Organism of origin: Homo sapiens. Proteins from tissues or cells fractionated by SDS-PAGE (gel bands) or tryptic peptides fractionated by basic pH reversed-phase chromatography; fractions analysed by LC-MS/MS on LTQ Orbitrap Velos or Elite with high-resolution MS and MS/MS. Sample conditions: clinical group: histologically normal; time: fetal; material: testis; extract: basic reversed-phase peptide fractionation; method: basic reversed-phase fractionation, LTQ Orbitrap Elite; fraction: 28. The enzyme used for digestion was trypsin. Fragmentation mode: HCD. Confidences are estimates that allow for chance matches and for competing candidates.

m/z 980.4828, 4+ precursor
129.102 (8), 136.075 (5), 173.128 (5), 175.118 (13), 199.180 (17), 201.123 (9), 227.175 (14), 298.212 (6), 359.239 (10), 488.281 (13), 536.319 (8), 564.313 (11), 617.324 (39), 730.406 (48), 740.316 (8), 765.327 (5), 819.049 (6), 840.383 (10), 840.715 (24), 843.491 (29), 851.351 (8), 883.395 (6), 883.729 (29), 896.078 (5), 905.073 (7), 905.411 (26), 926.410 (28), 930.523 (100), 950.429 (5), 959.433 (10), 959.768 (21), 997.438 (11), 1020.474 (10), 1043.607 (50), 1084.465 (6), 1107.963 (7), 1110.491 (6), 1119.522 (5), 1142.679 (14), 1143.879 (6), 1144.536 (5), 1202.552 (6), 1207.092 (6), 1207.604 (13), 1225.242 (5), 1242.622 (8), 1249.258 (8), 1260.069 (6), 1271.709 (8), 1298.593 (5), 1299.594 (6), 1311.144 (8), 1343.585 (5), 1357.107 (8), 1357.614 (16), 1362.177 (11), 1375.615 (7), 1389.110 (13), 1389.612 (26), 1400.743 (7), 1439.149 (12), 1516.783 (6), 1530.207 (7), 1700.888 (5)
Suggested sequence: LLAEHGGGM[+15.9949]DSLTHAGQRPC[+57.0215]DLADEEVLSLLEELAR
Estimated probability: 0.99
Mods: oxidation on M9 and carbamidomethylation on C20
Molecular formula: C164H268N48O59S2
Calculated monoisotopic mass: 3917.8888 Da
Bonds covered: 22 of 35
Source protein: Protein phosphatase 1 regulatory subunit 12C (PPP1R12C, Q9BZL4)
Position in protein: 278-313
Observed mass: 3917.902 Da
Order not fixed by the main ion series: E4-H5, G6-D10, L12-T13, G16-D21, L22-A23
Labelled peaks: 930.523: y8; 1043.607: y9; 730.406: y6; 617.324: y5; 843.491: y7; 926.410: b26^3; 1389.612: b26^2 M+1; 840.715: b24^3 M+1; 959.768: b27^3 M+1; 199.180: a2; 227.175: b2; 1142.679: y10; 1207.604: y21^2 M+1; 488.281: y4; 1389.110: b26^2; 175.118: y1; 997.438: b10; 564.313: b5; 359.239: y3; 840.383: b24^3; 1020.474: b11-CH4SO; 959.433: b27^3; 201.123: internal-SL; 1242.622: y22^2; 1311.144: y23^2; 536.319: a5; 1271.709: y11; 883.395: b25^3; 1207.092: y21^2; 1260.069: b24^2; 1202.552: b23^2; 1084.465: b11; 1299.594: b13 M+1; 298.212: b3; 1110.491: b21^2; 173.128: internal-SL-CO; 1144.536: b32^3; 1225.242: b34^3; 1298.593: b13